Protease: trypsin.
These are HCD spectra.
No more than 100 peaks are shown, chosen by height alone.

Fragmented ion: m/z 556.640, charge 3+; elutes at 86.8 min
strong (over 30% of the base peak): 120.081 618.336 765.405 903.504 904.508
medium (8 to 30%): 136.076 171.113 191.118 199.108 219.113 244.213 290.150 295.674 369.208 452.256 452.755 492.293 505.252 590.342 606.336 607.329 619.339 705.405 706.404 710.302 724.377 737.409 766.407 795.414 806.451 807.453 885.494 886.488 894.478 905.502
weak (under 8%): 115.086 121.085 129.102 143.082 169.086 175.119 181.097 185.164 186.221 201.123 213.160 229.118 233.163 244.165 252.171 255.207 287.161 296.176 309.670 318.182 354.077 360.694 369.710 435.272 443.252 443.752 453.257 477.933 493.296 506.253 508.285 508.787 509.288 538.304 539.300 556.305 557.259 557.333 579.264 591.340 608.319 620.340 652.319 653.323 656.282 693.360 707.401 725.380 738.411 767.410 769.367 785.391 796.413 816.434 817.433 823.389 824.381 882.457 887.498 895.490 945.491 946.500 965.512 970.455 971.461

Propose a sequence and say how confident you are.
1. YRGQIFPTVNGLFR (prob. 0.99)

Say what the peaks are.
120.081 (imm. F); 121.085 (imm. F 13C); 136.076 (imm. Y); 171.113 (int(GL)); 175.119 (y1); 181.097 (int(PT-H2O)); 199.108 (int(PT)); 201.123 (int(TV)); 309.670 (b5²⁺); 318.182 (int(GLF)); 435.272 (y3); 443.252 (y8-H2O²⁺); 452.256 (y8²⁺); 452.755 (y8²⁺ 13C); 453.257 (y8²⁺ 13C2); 492.293 (y4); 493.296 (y4 13C); 505.252 (b4); 506.253 (b4 13C); 590.342 (a5); 591.340 (a5 13C); 606.336 (y5); 608.319 (b11-H2O²⁺); 618.336 (b5); 619.339 (b5 13C); 620.340 (b5 13C2); 705.405 (y6); 706.404 (y6 13C); 737.409 (a6); 738.411 (a6 13C); 765.405 (b6); 766.407 (b6 13C); 767.410 (b6 13C2); 806.451 (y7); 807.453 (y7 13C); 885.494 (y8-H2O); 903.504 (y8); 904.508 (y8 13C); 945.491 (b8-H2O); 946.500 (b8-H2O 13C)

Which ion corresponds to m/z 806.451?
Peak m/z 806.451 -> y7: the last 7 residues (TVNGLFR), charge 1+.